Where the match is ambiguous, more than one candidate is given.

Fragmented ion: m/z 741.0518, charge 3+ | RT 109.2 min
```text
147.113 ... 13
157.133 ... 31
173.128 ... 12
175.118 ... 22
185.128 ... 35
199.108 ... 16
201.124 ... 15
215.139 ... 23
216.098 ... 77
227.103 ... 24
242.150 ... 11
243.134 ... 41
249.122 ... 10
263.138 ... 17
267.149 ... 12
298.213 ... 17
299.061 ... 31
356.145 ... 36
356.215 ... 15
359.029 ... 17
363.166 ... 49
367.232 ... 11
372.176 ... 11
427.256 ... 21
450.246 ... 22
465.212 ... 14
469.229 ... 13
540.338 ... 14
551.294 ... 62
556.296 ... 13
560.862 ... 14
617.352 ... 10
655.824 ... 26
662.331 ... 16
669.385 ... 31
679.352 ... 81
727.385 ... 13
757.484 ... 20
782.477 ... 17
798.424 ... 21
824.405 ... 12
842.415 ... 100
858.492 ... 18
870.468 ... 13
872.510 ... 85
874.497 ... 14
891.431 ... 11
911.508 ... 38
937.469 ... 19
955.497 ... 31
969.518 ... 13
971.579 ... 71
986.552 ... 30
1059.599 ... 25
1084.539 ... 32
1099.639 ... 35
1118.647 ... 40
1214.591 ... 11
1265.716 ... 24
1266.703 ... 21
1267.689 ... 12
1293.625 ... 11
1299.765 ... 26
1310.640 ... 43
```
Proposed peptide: ALLELQ(+0.98)LEPEELYQTFQR
How sure: 99%
Modified residues: deamidation on Q6; Cleavages seen: 13 of 17; Protein match: Elongation factor 2 (EEF2, P13639); Position in protein: 163-180; Species: Homo sapiens; Observed mass: 2220.134 Da; Residues the ladder does not order: A1-L2, L7-E8, P9-E10, F16-Q17
What each peak is: a2 at 157.133, y1 at 175.118, b2 at 185.128, y4-H2O^2+ at 267.149, b3 at 298.213, int(EPE) at 356.145, int(LLE) at 356.215, int(ELQ(+0.98)) at 372.176, b4 at 427.256, y3 at 450.246, int(Q(+0.98)LEP) at 469.229, b5 at 540.338, y4 at 551.294, y10^2+ at 655.824, y5-NH3 at 662.331, b6 at 669.385, y5 at 679.352, y6-H2O at 824.405, y6 at 842.415, b8 at 911.508, y7 at 955.497, y8 at 1084.539, y10-NH3 at 1293.625, y10 at 1310.640

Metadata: Sample origin: Homo sapiens. Sample details: strain: NB4; material: cells; medium: RPMI-1640; method: label-free nanoLC-MS/MS, Q Exactive, Top10 HCD. Proteolysis was carried out with trypsin. Acquired with HCD fragmentation.